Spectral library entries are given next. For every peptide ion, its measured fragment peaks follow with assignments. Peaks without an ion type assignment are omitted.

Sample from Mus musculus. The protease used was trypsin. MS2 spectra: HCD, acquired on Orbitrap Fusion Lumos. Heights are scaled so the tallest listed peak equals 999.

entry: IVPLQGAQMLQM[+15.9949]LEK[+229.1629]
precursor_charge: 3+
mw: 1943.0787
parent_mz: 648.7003
peakList:
- [185.1648, 314, "a2"]
- [213.1598, 95, "b2"]
- [230.1702, 284, "cleaved tag"]
- [257.1245, 145, "int(QGA)"]
- [339.2028, 313, "int(PLQ)"]
- [373.1907, 60, "int(QML)"]
- [376.2760, 755, "y1"]
- [385.1833, 71, "int(QGAQ)"]
- [388.1649, 44, "int(GAQM)"]
- [396.2244, 74, "int(PLQG)"]
- [438.2468, 79, "y5-H2O++"]
- [467.2613, 168, "int(PLQGA)"]
- [487.3080, 111, "y2-H2O"]
- [501.2498, 61, "int(QMLQ)"]
- [505.3185, 999, "y2"]
- [595.3199, 391, "int(PLQGAQ)"]
- [618.4024, 757, "y3"]
- [701.4395, 544, "y4-CH4SO"]
- [765.4373, 218, "y4"]
- [807.4720, 43, "b8"]
- [829.4976, 260, "y5-CH4SO"]
- [876.4686, 65, "y5-NH3"]
- [893.4954, 87, "y5"]
- [938.5122, 56, "b9"]
- [942.5805, 115, "y6-CH4SO"]
- [1073.6226, 87, "y7-CH4SO"]
- [1201.6810, 40, "y8-CH4SO"]
- [1329.7363, 51, "y10-CH4SO"]
Est. probability: 99%

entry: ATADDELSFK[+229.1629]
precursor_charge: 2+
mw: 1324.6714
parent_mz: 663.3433
peakList:
- [145.0971, 101, "a2"]
- [155.0815, 138, "b2-H2O"]
- [173.0921, 114, "b2"]
- [187.0713, 33, "int(AD)"]
- [217.0820, 48, "int(DE-CO)"]
- [226.1187, 90, "b3-H2O"]
- [230.1703, 189, "cleaved tag"]
- [231.0611, 57, "int(DD)"]
- [245.0768, 90, "int(DE)"]
- [288.1194, 43, "int(TAD)"]
- [302.0985, 98, "int(ADD)"]
- [312.1555, 18, "int(ELS-H2O)"]
- [330.1664, 17, "int(ELS)"]
- [341.1458, 32, "b4-H2O"]
- [342.0935, 21, "int(DDE-H2O)"]
- [358.1612, 27, "int(DEL)"]
- [359.1566, 28, "b4"]
- [360.1041, 68, "int(DDE)"]
- [376.2761, 380, "y1"]
- [403.1463, 58, "int(TADD)"]
- [431.1411, 43, "int(ADDE)"]
- [456.1729, 31, "b5-H2O"]
- [474.1833, 20, "b5"]
- [523.3447, 398, "y2"]
- [585.2153, 30, "b6-H2O"]
- [592.3661, 32, "y3-H2O"]
- [603.2270, 18, "b6"]
- [610.3763, 999, "y3"]
- [705.4502, 25, "y4-H2O"]
- [723.4606, 433, "y4"]
- [834.4920, 62, "y5-H2O"]
- [852.5028, 156, "y5"]
- [949.5201, 16, "y6-H2O"]
- [967.5298, 140, "y6"]
- [1064.5447, 17, "y7-H2O"]
- [1082.5560, 131, "y7"]
- [1153.5934, 66, "y8"]
Est. probability: 99%